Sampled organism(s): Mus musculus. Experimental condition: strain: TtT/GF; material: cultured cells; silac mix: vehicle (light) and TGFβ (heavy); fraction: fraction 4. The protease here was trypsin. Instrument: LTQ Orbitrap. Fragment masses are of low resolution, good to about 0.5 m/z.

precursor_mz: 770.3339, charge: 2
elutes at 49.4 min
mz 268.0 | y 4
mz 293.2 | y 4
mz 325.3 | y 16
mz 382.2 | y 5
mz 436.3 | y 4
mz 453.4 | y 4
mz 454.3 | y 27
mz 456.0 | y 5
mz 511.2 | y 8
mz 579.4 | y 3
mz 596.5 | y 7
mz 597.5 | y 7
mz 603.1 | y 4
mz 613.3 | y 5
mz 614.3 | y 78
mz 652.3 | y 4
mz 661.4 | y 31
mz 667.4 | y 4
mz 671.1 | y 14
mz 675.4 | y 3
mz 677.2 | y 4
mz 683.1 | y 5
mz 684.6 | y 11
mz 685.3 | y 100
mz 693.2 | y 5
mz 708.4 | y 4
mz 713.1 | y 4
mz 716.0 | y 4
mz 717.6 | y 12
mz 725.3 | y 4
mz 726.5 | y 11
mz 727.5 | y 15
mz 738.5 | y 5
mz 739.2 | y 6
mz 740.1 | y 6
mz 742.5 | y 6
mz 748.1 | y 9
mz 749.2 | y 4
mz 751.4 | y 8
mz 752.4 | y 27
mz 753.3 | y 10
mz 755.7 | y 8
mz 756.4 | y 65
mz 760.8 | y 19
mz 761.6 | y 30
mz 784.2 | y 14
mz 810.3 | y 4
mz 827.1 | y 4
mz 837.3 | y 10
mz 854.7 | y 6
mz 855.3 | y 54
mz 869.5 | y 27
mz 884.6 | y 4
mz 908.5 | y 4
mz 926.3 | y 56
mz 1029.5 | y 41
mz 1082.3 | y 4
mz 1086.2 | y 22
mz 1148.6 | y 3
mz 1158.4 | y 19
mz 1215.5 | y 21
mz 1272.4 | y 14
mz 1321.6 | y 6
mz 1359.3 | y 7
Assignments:
268.0,y2 +SR[+6.0201]
325.3,y3 +G
454.3,y4 +E
614.3,y5 +C[+57.0215]
685.3,y6 +A
756.4,y7 +A
869.5,y8 +L
1029.5,y9 +C[+57.0215]
1158.4,y10 +E
1321.6,y11 +Y
661.4,y11++
382.2,b3 +AFY
511.2,b4 +E
671.1,b5 +C[+57.0215]
784.2,b6 +L
855.3,b7 +A
926.3,b8 +A
1086.2,b9 +C[+57.0215]
1215.5,b10 +E
1272.4,b11 +G
1359.3,b12 +S
436.3,y4-H2O
837.3,b7-H2O
908.5,b8-H2O
761.6,p-H2O++
Matches:
* AFYEC[+57.0215]LAAC[+57.0215]EGSR[+6.0201] (99%)
Calculated monoisotopic mass: 1538.6589 Da
Mass error: -3.7 ppm
Bonds covered: 11 of 12
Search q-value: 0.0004
Protein match: Cartilage-associated protein (Crtap, Q9CYD3)
Residues: 238-250
Precursor neutral mass: 1538.653 Da